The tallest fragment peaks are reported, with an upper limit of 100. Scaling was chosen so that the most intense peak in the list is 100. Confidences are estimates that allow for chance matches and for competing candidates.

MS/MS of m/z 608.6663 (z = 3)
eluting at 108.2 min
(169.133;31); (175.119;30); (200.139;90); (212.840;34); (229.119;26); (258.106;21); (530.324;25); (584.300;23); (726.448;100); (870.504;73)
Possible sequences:
  NLQEVIDAAGSPVELLR, probability 90%
Calculated monoisotopic mass: 1822.9789 Da
Share of listed intensity explained: 86%
Bonds covered: 5 of 16
Neutral mass: 1822.977 Da
Fragment matches: 726.45: y6 | 200.14: a2 | 870.50: y8 | 175.12: y1 | 229.12: int(EV) | 530.32: y4 | 584.30: b5 | 258.11: int(QE)

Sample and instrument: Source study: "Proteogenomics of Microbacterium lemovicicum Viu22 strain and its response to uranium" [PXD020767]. The sample material stems from Microbacterium sp. LEw-1055. Conditions of this sample: strain: Viu22. The enzyme used for digestion was trypsin. MS/MS acquired on Q Exactive HF.